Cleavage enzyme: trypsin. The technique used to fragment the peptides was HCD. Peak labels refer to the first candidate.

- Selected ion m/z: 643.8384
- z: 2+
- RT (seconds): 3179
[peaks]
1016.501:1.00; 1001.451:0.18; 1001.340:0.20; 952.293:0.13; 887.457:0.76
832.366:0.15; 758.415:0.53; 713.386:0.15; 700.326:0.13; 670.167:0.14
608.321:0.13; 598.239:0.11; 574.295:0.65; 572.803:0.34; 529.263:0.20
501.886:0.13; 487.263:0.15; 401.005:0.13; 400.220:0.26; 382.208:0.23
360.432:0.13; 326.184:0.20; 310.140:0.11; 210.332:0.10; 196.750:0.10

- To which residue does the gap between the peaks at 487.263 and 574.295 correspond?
  With a residue mass of 87.032, serine (S) matches the gap of 87.032.

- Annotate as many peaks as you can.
  y5 487.263, y6 +S 574.295, y8 +LA 758.415, y9 +E 887.457, y10 +E 1016.501, y11^2+ +K 572.803, y12^2+ +A 608.321, b4 400.220, b5 +E 529.263, b7 +LA 713.386, y3-NH3 326.184, b4-H2O 382.208

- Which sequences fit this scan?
  AAKEELASGSPAR
Probability: 99%
Other contenders: none found

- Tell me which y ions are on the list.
  y5, y6, y8, y9, y10, y11 and y12.